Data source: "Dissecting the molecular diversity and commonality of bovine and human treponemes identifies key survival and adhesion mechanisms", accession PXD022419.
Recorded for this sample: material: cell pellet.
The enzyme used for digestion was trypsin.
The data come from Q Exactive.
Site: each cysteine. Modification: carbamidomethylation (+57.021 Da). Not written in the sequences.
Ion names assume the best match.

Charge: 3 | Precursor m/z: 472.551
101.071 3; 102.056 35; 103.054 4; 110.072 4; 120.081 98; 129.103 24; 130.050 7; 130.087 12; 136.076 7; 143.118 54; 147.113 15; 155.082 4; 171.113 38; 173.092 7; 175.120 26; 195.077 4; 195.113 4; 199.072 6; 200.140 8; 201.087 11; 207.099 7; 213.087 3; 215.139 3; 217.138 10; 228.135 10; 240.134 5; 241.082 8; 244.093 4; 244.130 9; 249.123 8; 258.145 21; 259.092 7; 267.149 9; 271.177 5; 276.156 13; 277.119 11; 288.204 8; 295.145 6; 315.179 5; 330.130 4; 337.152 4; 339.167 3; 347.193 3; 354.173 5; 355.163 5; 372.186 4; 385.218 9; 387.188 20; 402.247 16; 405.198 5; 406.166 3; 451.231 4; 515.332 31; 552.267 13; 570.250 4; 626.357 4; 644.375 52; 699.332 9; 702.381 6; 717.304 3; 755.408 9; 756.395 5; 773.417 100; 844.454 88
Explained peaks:
m/z 101.071: Imm-Q
m/z 102.056: Imm-E
m/z 120.081: Imm-F
m/z 129.103: y1-H2O+
m/z 130.087: y1-NH3+
m/z 147.113: y1+
m/z 244.130: b2+
m/z 258.145: y2-H2O+
m/z 276.156: y2+
m/z 354.173: b3-H2O+
m/z 355.163: b3-NH3+
m/z 372.186: b3+
m/z 387.188: y3-H2O+
m/z 405.198: y3+
m/z 552.267: y4+
m/z 570.250: b5-H2O+
m/z 699.332: y5+
m/z 717.304: b6+
First choice: KDQESEFFEEK [very high, 99%]
Modified residues: none
Explained intensity: 32%
Cleavages seen: 7 of 10
Protein match: Translation initiation factor IF-2 (infB, A0AA87TFZ0)
Position in protein: 275-285
Neutral mass: 1414.631 Da
Further peaks fit a co-eluting peptide: VAEELNIR/2 at m/z 472.27, with b2+ 171.113, y1+ 175.120, y2+ 288.204, y3+ 402.247, y4+ 515.332, y5+ 644.375, y6+ 773.417, y7+ 844.454